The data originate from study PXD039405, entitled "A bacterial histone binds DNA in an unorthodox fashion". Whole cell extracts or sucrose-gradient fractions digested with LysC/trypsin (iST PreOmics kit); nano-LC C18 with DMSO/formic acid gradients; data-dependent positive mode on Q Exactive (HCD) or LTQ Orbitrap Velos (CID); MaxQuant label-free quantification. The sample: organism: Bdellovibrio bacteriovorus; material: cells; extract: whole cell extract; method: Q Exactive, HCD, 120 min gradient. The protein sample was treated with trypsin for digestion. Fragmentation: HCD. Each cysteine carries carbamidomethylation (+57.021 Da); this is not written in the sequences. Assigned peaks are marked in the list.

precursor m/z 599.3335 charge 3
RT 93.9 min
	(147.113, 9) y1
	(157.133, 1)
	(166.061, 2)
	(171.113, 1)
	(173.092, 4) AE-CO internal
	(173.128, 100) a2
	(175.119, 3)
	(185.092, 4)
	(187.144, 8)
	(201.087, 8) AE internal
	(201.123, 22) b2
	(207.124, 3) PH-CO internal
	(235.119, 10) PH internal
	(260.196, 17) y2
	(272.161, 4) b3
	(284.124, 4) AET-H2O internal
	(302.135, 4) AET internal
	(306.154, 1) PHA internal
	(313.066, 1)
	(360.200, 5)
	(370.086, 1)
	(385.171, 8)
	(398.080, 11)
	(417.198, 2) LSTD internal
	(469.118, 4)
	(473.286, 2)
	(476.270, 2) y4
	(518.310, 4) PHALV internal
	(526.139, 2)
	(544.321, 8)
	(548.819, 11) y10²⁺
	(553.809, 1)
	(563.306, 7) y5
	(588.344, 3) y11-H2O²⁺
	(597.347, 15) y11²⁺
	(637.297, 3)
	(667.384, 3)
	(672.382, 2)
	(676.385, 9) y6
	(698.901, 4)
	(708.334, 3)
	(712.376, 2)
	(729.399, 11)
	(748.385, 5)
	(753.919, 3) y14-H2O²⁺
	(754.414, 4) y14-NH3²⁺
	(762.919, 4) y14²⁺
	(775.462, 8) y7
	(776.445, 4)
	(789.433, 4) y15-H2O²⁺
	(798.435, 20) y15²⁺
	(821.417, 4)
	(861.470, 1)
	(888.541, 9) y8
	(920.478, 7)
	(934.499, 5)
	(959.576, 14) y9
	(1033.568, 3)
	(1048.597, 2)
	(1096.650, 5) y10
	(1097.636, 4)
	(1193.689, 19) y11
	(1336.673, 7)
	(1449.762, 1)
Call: SIAETTPHALVLSTDLK, secure, 99%
Modified residues: none
Formula: C79H134N20O27
Calculated mass: 1794.9727 Da
Precursor mass error: +3.3 ppm
Matched intensity: 71%
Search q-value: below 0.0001
Protein match: Uncharacterized protein (Bd2680, Q6MJT8)
Residues: 508-524
Observed mass: 1794.979 Da